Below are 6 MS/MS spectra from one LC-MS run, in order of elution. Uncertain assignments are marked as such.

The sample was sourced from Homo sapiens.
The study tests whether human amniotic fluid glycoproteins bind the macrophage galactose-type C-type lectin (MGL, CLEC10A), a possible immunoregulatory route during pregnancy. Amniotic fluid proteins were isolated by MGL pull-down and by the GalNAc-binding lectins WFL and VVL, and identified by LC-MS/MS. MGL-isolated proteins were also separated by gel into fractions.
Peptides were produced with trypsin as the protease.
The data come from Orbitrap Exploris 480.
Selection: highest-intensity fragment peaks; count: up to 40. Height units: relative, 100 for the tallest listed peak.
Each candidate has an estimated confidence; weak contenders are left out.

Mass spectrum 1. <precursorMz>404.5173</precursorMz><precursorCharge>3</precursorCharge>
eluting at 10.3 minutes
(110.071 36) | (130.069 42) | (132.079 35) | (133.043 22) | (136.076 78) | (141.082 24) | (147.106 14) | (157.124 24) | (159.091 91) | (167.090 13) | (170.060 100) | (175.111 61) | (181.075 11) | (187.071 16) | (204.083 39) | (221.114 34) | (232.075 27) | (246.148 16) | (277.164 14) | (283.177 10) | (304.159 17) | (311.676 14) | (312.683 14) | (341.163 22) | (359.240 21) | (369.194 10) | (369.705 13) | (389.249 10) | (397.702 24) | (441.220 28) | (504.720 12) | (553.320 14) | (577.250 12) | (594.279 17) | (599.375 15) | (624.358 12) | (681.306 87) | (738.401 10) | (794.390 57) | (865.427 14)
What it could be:
- WC(cam)ALSH(ox)HER (0.90)
Identified fragments: 110.071 = imm H; 133.043 = imm C(cam); 159.091 = imm W; 221.114 = y3++; 304.159 = y2+; 397.702 = y6++; 441.220 = y3+; 504.720 = y8-NH3++; 577.250 = y4-NH3+; 594.279 = y4+; 681.306 = y5+; 794.390 = y6+; 865.427 = y7+

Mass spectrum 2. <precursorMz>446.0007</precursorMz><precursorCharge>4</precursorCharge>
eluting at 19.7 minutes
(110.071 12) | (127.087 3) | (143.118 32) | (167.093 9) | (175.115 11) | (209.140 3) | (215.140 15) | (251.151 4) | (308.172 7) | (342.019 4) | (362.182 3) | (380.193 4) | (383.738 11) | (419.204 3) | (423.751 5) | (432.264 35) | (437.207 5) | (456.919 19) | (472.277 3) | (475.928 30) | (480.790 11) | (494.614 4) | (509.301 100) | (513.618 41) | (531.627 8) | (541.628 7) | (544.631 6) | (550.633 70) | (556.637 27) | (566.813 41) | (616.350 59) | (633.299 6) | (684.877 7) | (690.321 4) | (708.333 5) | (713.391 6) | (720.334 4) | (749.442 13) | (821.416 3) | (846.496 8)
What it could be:
- (cam)-LELHVDGPPPRPQLR (0.35)
- LELH(cam)VDGPPPRPQLR (0.30)
- LE(cam)LHVDGPPPRPQLR (0.10)
- none of these (0.25)
Same sequence; the site is what is uncertain.
Identified fragments under the best match: 110.071 = imm H; 143.118 = a1+; 251.151 = internal LH; 362.182 = internal ELH-H2O; 380.193 = internal ELH; 383.738 = y6++; 423.751 = y7-NH3++; 432.264 = y7++; 456.919 = y12+++; 472.277 = y8-NH3++; 480.790 = y8++; 494.614 = y13+++; 509.301 = y9++; 566.813 = y10++; 616.350 = y11++; 684.877 = y12++; 749.442 = y6-NH3+; 821.416 = b7+; 846.496 = y7-NH3+

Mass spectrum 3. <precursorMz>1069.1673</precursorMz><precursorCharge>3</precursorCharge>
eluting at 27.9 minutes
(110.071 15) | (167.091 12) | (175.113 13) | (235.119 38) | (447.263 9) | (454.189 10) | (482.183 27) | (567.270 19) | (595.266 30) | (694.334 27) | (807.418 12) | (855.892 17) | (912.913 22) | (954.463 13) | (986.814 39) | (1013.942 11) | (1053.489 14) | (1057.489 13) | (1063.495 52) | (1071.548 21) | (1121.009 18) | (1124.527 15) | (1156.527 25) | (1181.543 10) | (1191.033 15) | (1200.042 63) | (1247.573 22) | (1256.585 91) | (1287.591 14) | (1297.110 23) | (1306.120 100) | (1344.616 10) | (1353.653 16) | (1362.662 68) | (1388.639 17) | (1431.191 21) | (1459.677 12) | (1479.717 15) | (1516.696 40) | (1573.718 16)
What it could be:
- C(cam)SPHLVLSALTSDNH(cam)GATYAFSGTHYWR (0.75)
- none of these (0.25)
Identified fragments: 110.071 = imm H; 235.119 = internal PH; 454.189 = a4+; 482.183 = b4+; 567.270 = a5+; 595.266 = b5+; 694.334 = b6+; 807.418 = b7+; 855.892 = y14++; 912.913 = y15++; 954.463 = y25+++; 986.814 = y26+++; 1013.942 = y17++; 1053.489 = y8+; 1063.495 = prec-NH3+++; 1121.009 = y19++; 1124.527 = y9+; 1156.527 = y20++; 1191.033 = y21-H2O++; 1200.042 = y21++; 1247.573 = y22-H2O++; 1256.585 = y22++; 1287.591 = y10+; 1297.110 = y23-H2O++; 1306.120 = y23++; 1353.653 = y24-H2O++; 1362.662 = y24++; 1388.639 = y11+; 1431.191 = y25++; 1459.677 = y12+; 1479.717 = y26++; 1516.696 = y13+

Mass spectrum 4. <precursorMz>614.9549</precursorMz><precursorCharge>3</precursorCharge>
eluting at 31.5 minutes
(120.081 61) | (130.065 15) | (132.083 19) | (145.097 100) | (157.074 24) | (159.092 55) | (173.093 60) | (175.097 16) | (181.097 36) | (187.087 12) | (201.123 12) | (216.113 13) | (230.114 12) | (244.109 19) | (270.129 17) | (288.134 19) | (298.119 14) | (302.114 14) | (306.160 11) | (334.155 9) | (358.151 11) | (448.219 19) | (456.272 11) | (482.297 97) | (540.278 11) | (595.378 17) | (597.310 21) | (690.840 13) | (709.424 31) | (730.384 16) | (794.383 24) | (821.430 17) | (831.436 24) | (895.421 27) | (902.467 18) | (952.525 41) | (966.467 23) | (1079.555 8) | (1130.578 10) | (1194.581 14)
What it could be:
- EWFWDLATGTM(ox)K(cam)ER (0.60)
- EWFWDLATGTM(ox)KE(cam)R (0.15)
- none of these (0.25)
Same sequence; the site is what is uncertain.
Identified fragments under the best match: 120.081 = imm F; 159.092 = imm W; 230.114 = internal ATG; 288.134 = a2+; 298.119 = b2-H2O+; 448.219 = y7++; 540.278 = y9++; 690.840 = y11++; 730.384 = y6-CH4SO+; 794.383 = y6+; 831.436 = y7-CH4SO+; 895.421 = y7+; 902.467 = y8-CH4SO+; 966.467 = y8+; 1079.555 = y9+; 1130.578 = y10-CH4SO+; 1194.581 = y10+

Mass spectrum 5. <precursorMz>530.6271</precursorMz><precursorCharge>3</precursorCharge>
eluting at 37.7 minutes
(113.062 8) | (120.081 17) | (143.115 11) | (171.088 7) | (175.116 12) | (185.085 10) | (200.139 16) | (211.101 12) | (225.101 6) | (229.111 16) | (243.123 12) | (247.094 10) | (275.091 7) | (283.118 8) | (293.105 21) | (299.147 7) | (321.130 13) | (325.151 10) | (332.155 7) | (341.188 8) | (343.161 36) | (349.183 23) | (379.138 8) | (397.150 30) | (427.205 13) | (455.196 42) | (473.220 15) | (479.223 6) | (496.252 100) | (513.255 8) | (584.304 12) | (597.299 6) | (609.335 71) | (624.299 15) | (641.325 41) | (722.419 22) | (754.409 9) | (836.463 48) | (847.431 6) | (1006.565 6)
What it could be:
- (+26)-TTNIQGINLLFSSR (0.85)
- none of these (0.15)
Identified fragments: 120.081 = imm F; 325.151 = b3-H2O+; 332.155 = y3-NH3+; 343.161 = b3+; 349.183 = y3+; 479.223 = y4-NH3+; 496.252 = y4+; 584.304 = b5+; 609.335 = y5+; 624.299 = b6-NH3+; 641.325 = b6+; 722.419 = y6+; 754.409 = b7+; 836.463 = y7+; 1006.565 = y9+

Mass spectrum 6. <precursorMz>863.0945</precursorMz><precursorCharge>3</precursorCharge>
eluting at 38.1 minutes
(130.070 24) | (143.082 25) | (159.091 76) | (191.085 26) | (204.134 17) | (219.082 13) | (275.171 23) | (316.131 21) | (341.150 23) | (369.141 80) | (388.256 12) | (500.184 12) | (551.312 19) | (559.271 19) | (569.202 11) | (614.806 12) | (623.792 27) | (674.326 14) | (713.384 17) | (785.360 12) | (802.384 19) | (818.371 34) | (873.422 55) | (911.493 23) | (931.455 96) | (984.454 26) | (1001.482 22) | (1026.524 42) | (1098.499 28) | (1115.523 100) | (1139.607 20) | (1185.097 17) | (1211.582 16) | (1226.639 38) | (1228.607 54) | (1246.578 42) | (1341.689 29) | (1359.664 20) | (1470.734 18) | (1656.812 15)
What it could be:
- SMGGKEDLIWELLNQAQEH(cam)FGK (0.50)
- SMGGKEDLIWELLNQAQE(cam)HFGK (0.15)
- SMGGKEDLIWELLNQAQEHFGK(cam) (0.05)
- none of these (0.30)
Same sequence; the site is what is uncertain.
Identified fragments under the best match: 159.091 = imm W; 191.085 = a2+; 204.134 = y2+; 219.082 = b2+; 316.131 = internal WE; 559.271 = b10++; 614.806 = y10++; 623.792 = b11++; 674.326 = y5+; 785.360 = y6-NH3+; 802.384 = y6+; 818.371 = b8+; 873.422 = y7+; 931.455 = b9+; 984.454 = y8-NH3+; 1001.482 = y8+; 1098.499 = y9-NH3+; 1115.523 = y9+; 1185.097 = y20++; 1211.582 = y10-NH3+; 1228.607 = y10+; 1246.578 = b11+; 1341.689 = y11+; 1359.664 = b12+; 1470.734 = y12+; 1656.812 = y13+